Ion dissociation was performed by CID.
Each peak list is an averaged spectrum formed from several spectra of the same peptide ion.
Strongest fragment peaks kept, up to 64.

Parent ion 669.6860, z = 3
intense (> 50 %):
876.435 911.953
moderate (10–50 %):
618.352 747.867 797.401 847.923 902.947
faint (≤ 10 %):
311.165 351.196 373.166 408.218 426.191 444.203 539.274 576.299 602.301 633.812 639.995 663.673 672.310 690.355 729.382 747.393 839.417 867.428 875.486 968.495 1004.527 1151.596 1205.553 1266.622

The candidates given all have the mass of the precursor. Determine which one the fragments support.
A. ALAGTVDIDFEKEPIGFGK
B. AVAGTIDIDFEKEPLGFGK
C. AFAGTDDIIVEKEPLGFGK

A fits best. Ion matches (b and y): 17 for A, 13 for B and 7 for C.

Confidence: 99%
Annotation: [(351.196, "y3"), (373.166, "int GTVD"), (408.218, "y4"), (576.299, "y10++"), (618.352, "y6"), (633.812, "y11++"), (663.673, "precursor-H2O+++"), (690.355, "y12++"), (729.382, "y7-H2O"), (747.393, "y7"), (747.867, "y13++"), (797.401, "y14++"), (839.417, "y15-NH3++"), (847.923, "y15++"), (867.428, "y16-H2O++"), (875.486, "y8"), (876.435, "y16++"), (902.947, "y17-H2O++"), (911.953, "y17++"), (968.495, "y18++"), (1004.527, "y9"), (1151.596, "y10"), (1266.622, "y11")]